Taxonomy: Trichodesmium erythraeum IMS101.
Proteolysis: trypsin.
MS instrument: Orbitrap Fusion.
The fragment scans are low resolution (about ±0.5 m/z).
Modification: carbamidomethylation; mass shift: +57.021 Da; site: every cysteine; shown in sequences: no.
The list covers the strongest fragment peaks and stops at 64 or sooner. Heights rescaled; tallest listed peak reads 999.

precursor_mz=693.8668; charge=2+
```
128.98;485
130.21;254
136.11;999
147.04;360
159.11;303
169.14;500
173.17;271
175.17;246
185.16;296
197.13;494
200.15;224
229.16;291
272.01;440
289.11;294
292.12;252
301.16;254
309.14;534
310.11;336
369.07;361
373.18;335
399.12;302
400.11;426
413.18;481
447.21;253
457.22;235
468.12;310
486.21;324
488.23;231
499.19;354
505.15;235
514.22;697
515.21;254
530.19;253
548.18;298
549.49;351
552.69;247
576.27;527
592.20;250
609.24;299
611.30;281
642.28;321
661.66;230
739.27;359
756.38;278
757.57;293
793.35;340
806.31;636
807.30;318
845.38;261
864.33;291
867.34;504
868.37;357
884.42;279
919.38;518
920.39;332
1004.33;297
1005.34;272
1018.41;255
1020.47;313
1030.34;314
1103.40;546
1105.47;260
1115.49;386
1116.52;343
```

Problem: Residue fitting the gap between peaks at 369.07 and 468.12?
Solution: Difference 99.05, in line with valine (V) (residue mass 99.07).

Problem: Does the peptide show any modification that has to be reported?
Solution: The answer is no.

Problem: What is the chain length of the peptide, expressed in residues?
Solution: 12 residues.

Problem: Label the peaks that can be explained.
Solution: 806.31: y6, 919.38: y7, 128.98: y1-H2O, 272.01: b3, 1115.49: y9, 369.07: b4, 147.04: y1, 1116.52: y9 isotope, 920.39: y7 isotope, 807.30: y6 isotope, 468.12: b5, 159.11: imm. W, 864.33: b8-H2O, 173.17: b2, 1018.41: y8, 505.15: y4, 488.23: y4-NH3

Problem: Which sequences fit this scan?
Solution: ATVPVLWDEQTK [firm]

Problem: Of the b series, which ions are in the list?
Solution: b2, b3, b4 and b5.

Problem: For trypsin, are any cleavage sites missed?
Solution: Zero.

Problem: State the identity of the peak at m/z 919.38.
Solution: The signal at m/z 919.38 corresponds to y7, namely the last 7 residues (LWDEQTK), charge 1+.

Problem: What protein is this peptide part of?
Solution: Glutathione S-transferase-like (Tery_2639, Q111J0), residues 135 to 146.